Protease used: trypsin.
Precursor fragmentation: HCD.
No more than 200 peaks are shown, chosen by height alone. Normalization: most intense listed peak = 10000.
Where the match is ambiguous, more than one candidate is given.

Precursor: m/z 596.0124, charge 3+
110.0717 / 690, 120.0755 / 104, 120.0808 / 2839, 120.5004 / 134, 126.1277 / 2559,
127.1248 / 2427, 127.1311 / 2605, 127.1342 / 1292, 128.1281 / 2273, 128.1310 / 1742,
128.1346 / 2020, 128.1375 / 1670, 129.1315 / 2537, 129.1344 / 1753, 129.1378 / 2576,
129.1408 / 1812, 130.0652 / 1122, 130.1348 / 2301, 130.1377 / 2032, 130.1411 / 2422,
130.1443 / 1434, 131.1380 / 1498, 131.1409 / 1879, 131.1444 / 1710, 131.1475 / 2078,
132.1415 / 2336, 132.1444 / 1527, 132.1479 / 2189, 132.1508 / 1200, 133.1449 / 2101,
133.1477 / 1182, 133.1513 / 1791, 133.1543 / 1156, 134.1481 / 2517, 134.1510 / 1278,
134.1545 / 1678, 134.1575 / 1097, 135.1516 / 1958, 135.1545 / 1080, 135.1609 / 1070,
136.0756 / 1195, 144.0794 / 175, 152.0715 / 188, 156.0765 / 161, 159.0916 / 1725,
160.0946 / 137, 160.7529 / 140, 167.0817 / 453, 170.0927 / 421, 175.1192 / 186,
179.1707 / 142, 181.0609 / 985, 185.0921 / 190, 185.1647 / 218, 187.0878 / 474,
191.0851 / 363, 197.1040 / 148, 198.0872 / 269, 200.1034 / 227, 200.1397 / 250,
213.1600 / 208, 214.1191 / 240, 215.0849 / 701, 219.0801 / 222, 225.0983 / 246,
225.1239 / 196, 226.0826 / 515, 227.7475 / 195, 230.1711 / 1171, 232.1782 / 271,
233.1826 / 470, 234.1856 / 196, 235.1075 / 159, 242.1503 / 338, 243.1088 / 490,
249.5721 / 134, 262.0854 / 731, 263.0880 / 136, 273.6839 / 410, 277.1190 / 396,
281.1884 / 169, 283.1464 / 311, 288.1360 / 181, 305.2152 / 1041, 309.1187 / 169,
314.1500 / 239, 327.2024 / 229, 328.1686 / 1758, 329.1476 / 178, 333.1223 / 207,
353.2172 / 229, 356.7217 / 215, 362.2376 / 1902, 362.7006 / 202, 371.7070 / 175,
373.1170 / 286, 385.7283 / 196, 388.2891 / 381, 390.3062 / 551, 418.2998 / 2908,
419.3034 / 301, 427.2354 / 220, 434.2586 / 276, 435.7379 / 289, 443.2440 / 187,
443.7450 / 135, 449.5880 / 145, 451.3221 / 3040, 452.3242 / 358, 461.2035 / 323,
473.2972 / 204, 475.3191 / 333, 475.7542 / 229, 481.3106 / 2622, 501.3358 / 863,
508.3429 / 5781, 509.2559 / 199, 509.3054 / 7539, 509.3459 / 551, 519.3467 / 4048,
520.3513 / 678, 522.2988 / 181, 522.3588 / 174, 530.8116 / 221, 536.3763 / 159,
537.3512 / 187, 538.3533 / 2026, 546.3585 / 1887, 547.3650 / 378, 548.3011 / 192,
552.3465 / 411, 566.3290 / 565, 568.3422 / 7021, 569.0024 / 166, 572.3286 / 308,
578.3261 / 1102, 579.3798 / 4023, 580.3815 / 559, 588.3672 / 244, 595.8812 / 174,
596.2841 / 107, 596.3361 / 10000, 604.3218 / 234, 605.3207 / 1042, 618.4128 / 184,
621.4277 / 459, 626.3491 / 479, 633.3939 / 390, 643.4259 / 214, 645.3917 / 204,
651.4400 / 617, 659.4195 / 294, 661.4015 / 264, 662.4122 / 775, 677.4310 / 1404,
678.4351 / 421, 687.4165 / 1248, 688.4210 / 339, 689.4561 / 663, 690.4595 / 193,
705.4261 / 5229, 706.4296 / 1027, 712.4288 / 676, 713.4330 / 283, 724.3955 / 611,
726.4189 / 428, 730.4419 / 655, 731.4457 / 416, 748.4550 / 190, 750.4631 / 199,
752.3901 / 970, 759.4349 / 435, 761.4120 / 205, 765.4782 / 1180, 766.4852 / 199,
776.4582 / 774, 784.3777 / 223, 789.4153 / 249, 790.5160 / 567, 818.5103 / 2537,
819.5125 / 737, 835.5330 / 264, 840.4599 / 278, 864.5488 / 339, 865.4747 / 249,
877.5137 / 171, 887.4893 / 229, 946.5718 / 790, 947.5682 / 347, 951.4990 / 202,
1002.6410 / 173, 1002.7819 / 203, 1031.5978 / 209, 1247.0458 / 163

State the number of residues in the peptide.
Residue count: 10.

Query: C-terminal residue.
Lysine, written K.

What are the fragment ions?
126.1277 (reporter), 127.1248 (reporter), 127.1311 (reporter), 127.1342 (reporter), 128.1281 (reporter), 128.1310 (reporter), 128.1346 (reporter), 128.1375 (reporter), 129.1315 (reporter), 129.1344 (reporter), 129.1378 (reporter), 129.1408 (reporter), 130.1348 (reporter), 130.1377 (reporter), 130.1411 (reporter), 130.1443 (reporter), 131.1380 (reporter), 131.1409 (reporter), 131.1444 (reporter), 131.1475 (reporter), 132.1415 (reporter), 132.1444 (reporter), 132.1479 (reporter), 132.1508 (reporter), 133.1449 (reporter), 133.1477 (reporter), 133.1513 (reporter), 133.1543 (reporter), 134.1481 (reporter), 134.1510 (reporter), 134.1545 (reporter), 134.1575 (reporter), 135.1516 (reporter), 135.1545 (reporter), 135.1609 (reporter), 159.0916 (imm(W)), 160.0946 (imm(W) isotope), 305.2152 (intact tag), 333.1223 (int. NM(+15.99)A), 390.3062 (a1), 418.2998 (b1), 419.3034 (b1 isotope), 451.3221 (y1), 452.3242 (y1 isotope), 501.3358 (b2-18), 508.3429 (y2), 509.3459 (y2 isotope), 519.3467 (b2), 520.3513 (b2 isotope), 579.3798 (y3), 580.3815 (y3 isotope), 677.4310 (a3), 678.4351 (a3 isotope), 687.4165 (b3-18), 688.4210 (b3-18 isotope), 705.4261 (b3), 706.4296 (b3 isotope), 726.4189 (y4), 776.4582 (y5-64), 790.5160 (a4), 818.5103 (b4), 819.5125 (b4 isotope), 840.4599 (y5), 946.5718 (b5), 947.5682 (b5 isotope), 951.4990 (y6-17)

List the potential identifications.
(+304.21)-LTWLQNM(+15.99)AGK(+304.21)
ID confidence: confident, 99%
Other candidates: none close

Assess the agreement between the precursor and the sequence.
Calculated m/z 596.0108 implies an error of +2.8 ppm.

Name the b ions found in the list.
b1, b2, b3, b4 and b5.